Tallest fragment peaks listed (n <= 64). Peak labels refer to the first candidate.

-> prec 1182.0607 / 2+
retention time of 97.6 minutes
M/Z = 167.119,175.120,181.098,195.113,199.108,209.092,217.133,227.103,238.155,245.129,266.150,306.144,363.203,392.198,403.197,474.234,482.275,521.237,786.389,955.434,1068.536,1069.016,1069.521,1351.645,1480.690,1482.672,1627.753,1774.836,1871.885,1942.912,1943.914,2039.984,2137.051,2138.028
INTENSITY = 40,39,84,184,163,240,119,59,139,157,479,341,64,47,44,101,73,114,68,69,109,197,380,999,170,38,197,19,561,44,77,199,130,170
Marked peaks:
1351.65: y11
1871.89: y15
266.15: internal PPA
1069.52: y18++ iso1
306.14: b3-H2O
209.09: b2-H2O
2039.98: y17
1069.02: y18++
1627.75: y13
195.11: internal PP
1480.69: y12
199.11: a2
245.13: internal PF
2137.05: y18
217.13: internal PF-CO
1068.54: y8
474.23: b5-H2O
1943.91: y16 iso1
955.43: y7
363.20: internal PPPA
227.10: b2
392.20: internal PFF
403.20: b4-H2O
1942.91: y16
167.12: internal PP-CO
175.12: y1
1774.84: y14
Best candidate: EPPPAPFFEPGELSSWSFWR
Posterior probability: 0.99
PTMs: none
Elemental formula: C115H151N25O30
Error: +0.4 ppm
Explained intensity: 88%
Bonds covered: 11 of 19
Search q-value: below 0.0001
Species: Arabidopsis thaliana
Order taken from the database: E1-P2, P10-E12, S14-W19

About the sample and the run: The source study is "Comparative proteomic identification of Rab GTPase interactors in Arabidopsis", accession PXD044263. The sample material stems from Arabidopsis thaliana. The sample: strain: Col-0; material: roots; treatment: naphthyl acetic acid; dose: 5 µM; time: 3 days after treatment (17 days growth); medium: 0.3x Murashige and Skoog, 1% sucrose, liquid; extract: anti-GFP co-immunoprecipitation of crosslinked microsomes. Peptides were produced with trypsin as the protease. The spectra were recorded on Q Exactive.